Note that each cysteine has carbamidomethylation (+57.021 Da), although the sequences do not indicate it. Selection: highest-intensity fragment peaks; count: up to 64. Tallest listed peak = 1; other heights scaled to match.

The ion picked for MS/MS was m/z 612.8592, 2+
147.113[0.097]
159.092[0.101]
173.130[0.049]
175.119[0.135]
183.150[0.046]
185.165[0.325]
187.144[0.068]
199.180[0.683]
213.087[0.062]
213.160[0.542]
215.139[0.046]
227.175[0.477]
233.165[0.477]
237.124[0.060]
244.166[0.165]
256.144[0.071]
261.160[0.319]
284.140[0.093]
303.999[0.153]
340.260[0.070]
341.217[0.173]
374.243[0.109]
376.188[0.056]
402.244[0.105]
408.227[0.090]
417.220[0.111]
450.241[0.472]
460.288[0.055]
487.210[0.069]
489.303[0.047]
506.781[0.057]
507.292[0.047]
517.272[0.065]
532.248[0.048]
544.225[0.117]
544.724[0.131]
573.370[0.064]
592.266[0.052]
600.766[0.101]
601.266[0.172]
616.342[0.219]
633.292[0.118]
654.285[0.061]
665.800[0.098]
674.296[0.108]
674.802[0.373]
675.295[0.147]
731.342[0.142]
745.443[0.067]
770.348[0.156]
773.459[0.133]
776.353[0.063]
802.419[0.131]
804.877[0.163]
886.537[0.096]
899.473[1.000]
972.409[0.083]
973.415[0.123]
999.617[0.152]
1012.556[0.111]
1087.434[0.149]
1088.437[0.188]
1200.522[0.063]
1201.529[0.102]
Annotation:
m/z 175.119: y(1)
m/z 402.244: y(3)
m/z 517.272: y(4)
m/z 616.342: y(5)
m/z 802.419: y(6)
m/z 899.473: y(7)
m/z 450.241: y(7)(2+)
m/z 1012.556: y(8)
m/z 506.781: y(8)(2+)
m/z 213.160: b(2)
m/z 185.165: a(2)
m/z 159.092: immonium W
Proposed sequence: LVIPWVDVQR (99%)
Mods: none; Calculated monoisotopic mass: 1223.7026 Da; Bond coverage: 7 of 9; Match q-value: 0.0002; Protein: TBC1 domain family member 8 (TBC1D8, F1N7K9); Measured neutral mass: 1223.704 Da
Looks chimeric with: ILFIFIDSDHTDNQR (3+), giving b(2) 227.175, b(3) 374.243, y(3) 417.220, y(4) 532.248, y(5) 633.292, y(6) 770.348, y(8) 972.409, y(9) 1087.434, y(10) 1200.522

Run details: The analysed material came from Bos taurus. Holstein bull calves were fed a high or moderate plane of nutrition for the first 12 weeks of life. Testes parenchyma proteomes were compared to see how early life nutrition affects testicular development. Recorded for this sample: material: testes parenchyma. Digestion protease: trypsin. Fragmentation by HCD; spectra measured on Q Exactive.